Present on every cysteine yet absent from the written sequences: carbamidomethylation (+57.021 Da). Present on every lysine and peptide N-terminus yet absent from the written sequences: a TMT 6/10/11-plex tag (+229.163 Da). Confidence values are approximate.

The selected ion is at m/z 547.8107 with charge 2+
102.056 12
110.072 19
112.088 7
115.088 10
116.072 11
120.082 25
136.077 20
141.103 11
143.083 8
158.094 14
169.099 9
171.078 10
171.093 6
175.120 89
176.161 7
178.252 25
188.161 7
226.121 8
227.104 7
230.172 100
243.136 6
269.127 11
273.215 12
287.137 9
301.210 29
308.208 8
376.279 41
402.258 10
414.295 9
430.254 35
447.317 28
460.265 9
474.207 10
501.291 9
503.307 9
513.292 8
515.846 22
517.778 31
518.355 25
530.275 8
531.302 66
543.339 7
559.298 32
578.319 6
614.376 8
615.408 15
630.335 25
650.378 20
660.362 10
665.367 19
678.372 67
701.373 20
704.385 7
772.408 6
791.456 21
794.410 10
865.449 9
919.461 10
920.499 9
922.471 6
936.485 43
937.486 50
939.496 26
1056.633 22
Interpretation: AETFIER
Chance of being right: 0.99
Could also be: none close
Error: +8.9 ppm
Matched intensity: 47%
Bond coverage: 6 of 6
Neutral mass: 1093.607 Da
Annotated peaks: 175.120 y1, 665.367 y5, 794.410 y6, 301.210 b1, 430.254 b2, 531.302 b3, 678.372 b4, 791.456 b5, 920.499 b6, 158.094 y1-NH3, 287.137 y2-NH3, 513.292 b3-H2O, 660.362 b4-H2O, 273.215 a1, 402.258 a2, 503.307 a3, 650.378 a4, 102.056 immonium E, 112.088 immonium R-NH3, 120.082 immonium F, 230.172 cleaved tag

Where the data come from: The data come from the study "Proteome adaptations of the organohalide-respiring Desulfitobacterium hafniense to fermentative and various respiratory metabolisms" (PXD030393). Sampled organism(s): Desulfitobacterium hafniense DCB-2. Sample details: strain: DCB-2; material: cells; extract: OFF-Gel peptide fraction; fraction: 02. Proteolysis was carried out with trypsin. Run on Orbitrap Fusion Lumos, fragmented with HCD.